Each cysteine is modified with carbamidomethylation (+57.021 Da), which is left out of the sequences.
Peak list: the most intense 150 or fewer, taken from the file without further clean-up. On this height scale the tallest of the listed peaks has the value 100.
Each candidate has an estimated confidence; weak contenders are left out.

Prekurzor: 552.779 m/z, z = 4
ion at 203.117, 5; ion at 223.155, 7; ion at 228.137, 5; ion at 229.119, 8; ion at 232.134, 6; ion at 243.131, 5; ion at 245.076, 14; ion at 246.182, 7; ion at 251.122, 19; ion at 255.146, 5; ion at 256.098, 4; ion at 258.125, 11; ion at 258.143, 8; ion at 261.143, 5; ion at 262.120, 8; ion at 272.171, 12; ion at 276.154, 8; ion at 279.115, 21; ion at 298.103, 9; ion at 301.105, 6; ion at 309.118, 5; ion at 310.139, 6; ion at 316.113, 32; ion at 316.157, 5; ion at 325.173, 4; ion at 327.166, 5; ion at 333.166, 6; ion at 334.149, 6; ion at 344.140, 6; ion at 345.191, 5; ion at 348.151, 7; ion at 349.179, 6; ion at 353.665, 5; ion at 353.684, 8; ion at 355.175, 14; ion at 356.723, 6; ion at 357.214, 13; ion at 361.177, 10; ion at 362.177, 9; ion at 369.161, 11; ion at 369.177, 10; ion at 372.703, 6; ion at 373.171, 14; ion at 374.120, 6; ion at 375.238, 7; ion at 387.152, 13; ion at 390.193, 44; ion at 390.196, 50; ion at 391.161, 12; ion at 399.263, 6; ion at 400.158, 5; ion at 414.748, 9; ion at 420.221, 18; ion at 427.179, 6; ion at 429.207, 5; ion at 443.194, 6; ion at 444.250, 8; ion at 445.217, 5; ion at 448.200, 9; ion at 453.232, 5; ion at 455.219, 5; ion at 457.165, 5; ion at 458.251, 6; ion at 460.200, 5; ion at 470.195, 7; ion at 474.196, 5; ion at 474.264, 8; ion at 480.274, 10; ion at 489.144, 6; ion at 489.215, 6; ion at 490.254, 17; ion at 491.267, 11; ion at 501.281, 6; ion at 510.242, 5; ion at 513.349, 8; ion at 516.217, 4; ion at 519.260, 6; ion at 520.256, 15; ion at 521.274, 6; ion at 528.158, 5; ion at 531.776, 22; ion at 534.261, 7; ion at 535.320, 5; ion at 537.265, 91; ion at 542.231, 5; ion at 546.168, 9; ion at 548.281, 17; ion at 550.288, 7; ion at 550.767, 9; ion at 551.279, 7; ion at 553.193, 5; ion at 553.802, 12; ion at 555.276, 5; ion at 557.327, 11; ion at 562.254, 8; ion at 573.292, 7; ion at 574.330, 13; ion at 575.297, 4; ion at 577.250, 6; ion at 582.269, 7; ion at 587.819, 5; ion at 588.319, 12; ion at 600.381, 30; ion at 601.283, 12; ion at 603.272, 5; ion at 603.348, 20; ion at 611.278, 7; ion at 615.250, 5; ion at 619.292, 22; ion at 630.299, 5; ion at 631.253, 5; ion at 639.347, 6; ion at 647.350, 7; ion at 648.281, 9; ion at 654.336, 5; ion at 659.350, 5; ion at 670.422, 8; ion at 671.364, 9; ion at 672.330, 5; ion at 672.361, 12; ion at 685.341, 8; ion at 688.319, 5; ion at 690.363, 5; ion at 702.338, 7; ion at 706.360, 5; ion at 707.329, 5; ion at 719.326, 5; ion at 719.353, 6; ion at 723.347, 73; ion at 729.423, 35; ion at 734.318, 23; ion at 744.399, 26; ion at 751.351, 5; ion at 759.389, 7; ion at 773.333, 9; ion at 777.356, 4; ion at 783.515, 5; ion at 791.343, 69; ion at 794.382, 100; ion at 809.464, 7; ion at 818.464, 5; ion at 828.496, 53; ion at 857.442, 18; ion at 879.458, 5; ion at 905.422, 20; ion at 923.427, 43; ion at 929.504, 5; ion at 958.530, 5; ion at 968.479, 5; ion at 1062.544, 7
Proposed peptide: KFVDISKEDLELGDEDEVK
P(correct): 99%
Runners-up: none close
Modified residues: none
Explained intensity: 16%
Bonds covered: 10 of 18
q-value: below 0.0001
Stretches of unproven order: K1-V3, D4-I5, S6-E8, E11-L12, D16-E17, V18-K19
What each peak is: y2 246.182, y3-H2O 357.214, int. KED 373.171, int. EDE 374.120, b3 375.238, int. SKED 460.200, b8^2+ 474.264, int. DEDE 489.144, y4 490.254, b9^2+ 531.776, b10^2+ 588.319, y5-H2O 601.283, b5 603.348, y5 619.292, y6 734.318, y13-NH3^2+ 751.351, y7-H2O 773.333, y7 791.343, b8-H2O 929.504, b9 1062.544
Probably co-isolated: M(+15.99)TWNVWPR [z=2] - y2 272.171, y3 458.251, b5 648.281, y5 671.364, y6 857.442

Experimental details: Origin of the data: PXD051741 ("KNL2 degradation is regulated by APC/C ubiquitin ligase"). Species of origin: Arabidopsis thaliana. Sample conditions: extract: IgG bead affinity purification, in-gel tryptic digest. Protein cleavage by trypsin. Tandem mass spectra were obtained on maXis.